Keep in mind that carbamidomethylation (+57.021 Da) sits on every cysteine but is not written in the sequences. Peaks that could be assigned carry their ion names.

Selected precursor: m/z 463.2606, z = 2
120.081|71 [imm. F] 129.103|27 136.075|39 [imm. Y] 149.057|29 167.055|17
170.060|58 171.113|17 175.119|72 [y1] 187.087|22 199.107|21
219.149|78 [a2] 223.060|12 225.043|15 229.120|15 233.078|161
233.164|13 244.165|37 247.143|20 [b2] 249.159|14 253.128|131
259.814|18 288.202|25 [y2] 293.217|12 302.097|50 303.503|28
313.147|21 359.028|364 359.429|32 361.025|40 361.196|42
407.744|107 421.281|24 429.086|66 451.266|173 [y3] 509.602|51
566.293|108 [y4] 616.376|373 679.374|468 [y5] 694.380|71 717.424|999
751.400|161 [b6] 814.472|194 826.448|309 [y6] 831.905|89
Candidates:
  VFLDYLR | 99%
Formula: C45H68N10O11; Calculated monoisotopic mass: 924.5069 Da; Backbone bonds with an ion: 6 of 6; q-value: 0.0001; Taxon: Chlamydomonas reinhardtii; Order not fixed by the main ion series: none

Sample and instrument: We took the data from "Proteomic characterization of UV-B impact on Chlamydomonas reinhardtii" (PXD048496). Sampled organism(s): Chlamydomonas reinhardtii. Sample conditions: material: cells, membrane-enriched pellet; treatment: control (UV-B blocked); time: 16 h; medium: High Salt Medium. Cleaved with trypsin. MS instrument: Q Exactive HF.